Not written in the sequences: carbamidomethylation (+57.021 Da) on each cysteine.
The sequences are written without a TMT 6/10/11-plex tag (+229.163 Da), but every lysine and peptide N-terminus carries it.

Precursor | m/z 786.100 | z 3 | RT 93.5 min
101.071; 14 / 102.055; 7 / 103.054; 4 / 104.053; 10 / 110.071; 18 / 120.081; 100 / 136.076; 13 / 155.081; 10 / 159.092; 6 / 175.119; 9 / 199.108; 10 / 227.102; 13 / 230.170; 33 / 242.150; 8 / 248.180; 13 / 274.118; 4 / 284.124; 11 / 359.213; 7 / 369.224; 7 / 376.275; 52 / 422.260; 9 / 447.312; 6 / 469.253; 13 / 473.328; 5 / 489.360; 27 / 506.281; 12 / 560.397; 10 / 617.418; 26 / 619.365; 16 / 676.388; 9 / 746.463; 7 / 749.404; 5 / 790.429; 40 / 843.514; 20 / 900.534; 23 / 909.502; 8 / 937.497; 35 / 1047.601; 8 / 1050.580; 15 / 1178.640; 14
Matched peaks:
mz,ion
376.275,y1
489.360,y2
560.397,y3
617.418,y4
746.463,y5
843.514,y6
422.260,y6 2+
900.534,y7
1047.601,y8
359.213,b1
506.281,b2
619.365,b3
676.388,b4
790.429,b5
937.497,b6
1050.580,b7
1178.640,b8
909.502,a6
155.081,GP internal
199.108,PE-CO internal
227.102,PE internal
242.150,LQ internal
284.124,GPE internal
101.071,imm. Q
102.055,imm. E
104.053,imm. M
120.081,imm. F
230.170,intact tag
Possible identities:
* EFIGNFLQMFGPEGALK | almost certain, 99%
Mods: only the fixed ones | Elemental formula: C105[13C]8H172N22[15N]2O28S | Intensity explained: 84% | Bonds covered: 16 of 16 | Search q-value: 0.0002 | Protein match: choline-phosphate cytidylyltransferase (PCYT1A, A0A669C0N4) | Location: 283-299 | Species: Oreochromis niloticus | Order not fixed by the main ion series: none

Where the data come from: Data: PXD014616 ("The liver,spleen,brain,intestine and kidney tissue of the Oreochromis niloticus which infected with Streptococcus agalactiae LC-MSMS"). The sample under study is from Oreochromis niloticus niloticus. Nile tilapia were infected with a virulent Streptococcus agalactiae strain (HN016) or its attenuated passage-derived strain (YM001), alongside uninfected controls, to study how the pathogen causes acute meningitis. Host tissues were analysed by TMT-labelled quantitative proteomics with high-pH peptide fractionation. Protein cleavage by trypsin. Fragmentation by HCD; spectra measured on Q Exactive.